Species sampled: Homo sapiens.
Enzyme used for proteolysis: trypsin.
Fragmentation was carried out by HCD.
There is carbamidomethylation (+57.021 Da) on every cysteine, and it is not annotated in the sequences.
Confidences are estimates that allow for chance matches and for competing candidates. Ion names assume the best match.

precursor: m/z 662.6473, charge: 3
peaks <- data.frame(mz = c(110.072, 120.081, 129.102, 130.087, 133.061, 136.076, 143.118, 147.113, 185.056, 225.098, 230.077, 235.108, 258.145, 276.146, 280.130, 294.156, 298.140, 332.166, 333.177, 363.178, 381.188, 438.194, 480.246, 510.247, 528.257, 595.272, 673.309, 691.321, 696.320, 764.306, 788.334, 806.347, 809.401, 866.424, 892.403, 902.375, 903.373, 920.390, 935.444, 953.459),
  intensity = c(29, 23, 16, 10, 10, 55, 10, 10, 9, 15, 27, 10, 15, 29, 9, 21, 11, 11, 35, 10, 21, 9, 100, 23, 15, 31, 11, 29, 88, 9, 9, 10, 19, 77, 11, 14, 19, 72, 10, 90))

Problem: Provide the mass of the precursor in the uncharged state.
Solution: It is 1984.920 Da, since (m/z − 1.00728) × 3 gives that value.

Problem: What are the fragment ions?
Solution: 147.113 y_1, 333.177 y_3, 480.246 y_4, 595.272 y_5, 298.140 y_5^2+, 696.320 y_6, 809.401 y_7, 866.424 y_8, 953.459 y_9, 294.156 b_3, 381.188 b_4, 528.257 b_5, 691.321 b_6, 806.347 b_7, 920.390 b_8, 130.087 y_1-17, 258.145 y_2-18, 935.444 y_9-18, 276.146 b_3-18, 363.178 b_4-18, 510.247 b_5-18, 673.309 b_6-18, 788.334 b_7-18, 902.375 b_8-18, 129.102 a_2, 225.098 internal-HS, 230.077 internal-N[Deamidated]N, 235.108 internal-SF, 110.072 immonium H, 120.081 immonium F, 136.076 immonium Y

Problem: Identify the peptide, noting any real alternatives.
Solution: GVHSFYN[Deamidated]NISGLTDFGEK
Assignment confidence: probable
Could also be: GVHSFYNN[Deamidated]ISGLTDFGEK [outside chance]

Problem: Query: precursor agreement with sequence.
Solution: With a calculated m/z of 662.6462, the error comes to +1.7 ppm.

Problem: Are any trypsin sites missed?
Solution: Zero.

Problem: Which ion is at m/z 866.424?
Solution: That peak, m/z 866.424, is y_8: the last 8 residues (GLTDFGEK), charge 1+.

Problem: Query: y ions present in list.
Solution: y1, y3, y4, y5, y6, y7, y8 and y9.